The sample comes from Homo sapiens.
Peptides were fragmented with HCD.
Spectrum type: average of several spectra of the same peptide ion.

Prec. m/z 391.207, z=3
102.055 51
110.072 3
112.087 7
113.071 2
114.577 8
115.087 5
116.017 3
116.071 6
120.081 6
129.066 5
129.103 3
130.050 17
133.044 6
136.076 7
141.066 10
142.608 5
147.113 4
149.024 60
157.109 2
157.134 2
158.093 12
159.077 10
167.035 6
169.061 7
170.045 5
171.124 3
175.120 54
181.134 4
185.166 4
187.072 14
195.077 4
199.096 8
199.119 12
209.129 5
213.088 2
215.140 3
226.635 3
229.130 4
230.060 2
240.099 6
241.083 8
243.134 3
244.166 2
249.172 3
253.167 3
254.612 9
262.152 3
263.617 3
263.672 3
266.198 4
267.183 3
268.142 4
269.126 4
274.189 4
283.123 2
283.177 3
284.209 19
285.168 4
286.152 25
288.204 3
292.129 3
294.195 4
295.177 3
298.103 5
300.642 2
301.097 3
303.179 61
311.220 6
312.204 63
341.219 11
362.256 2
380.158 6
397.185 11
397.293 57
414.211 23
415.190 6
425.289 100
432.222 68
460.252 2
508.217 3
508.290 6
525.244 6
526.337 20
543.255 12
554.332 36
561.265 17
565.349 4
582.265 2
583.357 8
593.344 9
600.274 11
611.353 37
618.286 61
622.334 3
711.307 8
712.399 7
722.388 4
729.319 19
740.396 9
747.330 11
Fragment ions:
| m/z | ion |
|---|---|
| 175.120 | y1 |
| 303.179 | y2 |
| 432.222 | y3 |
| 561.265 | y4 |
| 618.286 | y5 |
| 747.330 | y6 |
| 199.119 | b1 |
| 312.204 | b2 |
| 425.289 | b3 |
| 554.332 | b4 |
| 611.353 | b5 |
| 740.396 | b6 |
| 157.109 | y1-H2O |
| 158.093 | y1-NH3 |
| 285.168 | y2-H2O |
| 286.152 | y2-NH3 |
| 414.211 | y3-H2O |
| 543.255 | y4-H2O |
| 600.274 | y5-H2O |
| 300.642 | y5-H2O++ |
| 729.319 | y6-H2O |
| 294.195 | b2-H2O |
| 295.177 | b2-NH3 |
| 593.344 | b5-H2O |
| 722.388 | b6-H2O |
| 171.124 | a1 |
| 284.209 | a2 |
| 397.293 | a3 |
| 526.337 | a4 |
| 583.357 | a5 |
| 712.399 | a6 |
| 159.077 | internal-EG-CO |
| 169.061 | internal-EG-H2O |
| 187.072 | internal-EG |
| 215.140 | internal-LE-CO |
| 243.134 | internal-LE |
| 102.055 | immonium E |
| 112.087 | immonium R-NH3 |
Shortlist:
1. (ac)-RLLEGEEQR: 99%
Modified residues: acetylation on the N-terminus | Theoretical neutral mass: 1170.5993 Da | Bond coverage: 8 of 8 | Residues the ladder does not order: none